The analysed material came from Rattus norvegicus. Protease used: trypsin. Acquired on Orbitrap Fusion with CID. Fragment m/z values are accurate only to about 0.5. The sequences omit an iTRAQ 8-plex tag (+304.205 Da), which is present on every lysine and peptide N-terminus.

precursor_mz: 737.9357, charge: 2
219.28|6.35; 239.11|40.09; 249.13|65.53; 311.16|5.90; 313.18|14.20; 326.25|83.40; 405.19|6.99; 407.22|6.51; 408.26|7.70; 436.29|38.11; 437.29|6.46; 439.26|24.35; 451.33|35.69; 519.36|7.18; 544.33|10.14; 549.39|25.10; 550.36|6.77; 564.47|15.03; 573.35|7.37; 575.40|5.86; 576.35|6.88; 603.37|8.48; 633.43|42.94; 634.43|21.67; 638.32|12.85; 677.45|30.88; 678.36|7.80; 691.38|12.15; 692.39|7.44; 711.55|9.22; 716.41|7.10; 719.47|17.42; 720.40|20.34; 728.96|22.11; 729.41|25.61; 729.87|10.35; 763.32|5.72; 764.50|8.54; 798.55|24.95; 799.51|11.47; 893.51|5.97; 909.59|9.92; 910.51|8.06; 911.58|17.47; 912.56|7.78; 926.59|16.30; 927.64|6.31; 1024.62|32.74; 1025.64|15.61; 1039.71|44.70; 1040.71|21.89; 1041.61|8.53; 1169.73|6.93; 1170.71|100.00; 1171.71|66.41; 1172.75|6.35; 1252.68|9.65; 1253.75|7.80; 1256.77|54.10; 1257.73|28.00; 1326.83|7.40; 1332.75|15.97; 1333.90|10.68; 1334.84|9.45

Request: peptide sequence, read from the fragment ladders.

The precursor ion (m/z 737.9357, charge 2+) has a neutral mass of 1473.857 Da.

Starting from water plus a proton (19.018), the y series reads from the C-terminus:
y1 451.33: +432.31 = K(+304.21)
y2 564.47: +113.14 = L/I
y3 711.55: +147.08 = F
y4 798.55: +87.00 = S
y5 926.59: +128.04 = Q
y6 1039.71: +113.12 = L/I
Step from the final y ion to the whole peptide (MH+): 435.15 = M with the terminal +304.21

The b ions, taken from the N-terminus, build up from a proton (1.007):
b1 436.29: +435.28 = M with the terminal +304.21
b2 549.39: +113.10 = L/I
b3 677.45: +128.06 = Q
b4 764.50: +87.05 = S
b5 911.58: +147.08 = F
b6 1024.62: +113.04 = L/I
From the last b ion up to MH+ less water: 432.23 = K(+304.21)

The matched peptide reads MLQSFIK and has a calculated mass of 1473.884 Da. The mass differences alone cannot distinguish L from I.

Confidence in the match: 0.99
What each peak is:
ion	m/z
a1	408.26
b1	436.29
b1 13C	437.29
y1	451.33
b2	549.39
b2 13C	550.36
y2	564.47
b3	677.45
b3 13C	678.36
y3	711.55
prec-H2O^2+	728.96
b4	764.50
y4	798.55
y4 13C	799.51
b5-H2O	893.51
y5-NH3	909.59
b5	911.58
b5 13C	912.56
y5	926.59
y5 13C	927.64
b6	1024.62
b6 13C	1025.64
y6	1039.71
y6 13C	1040.71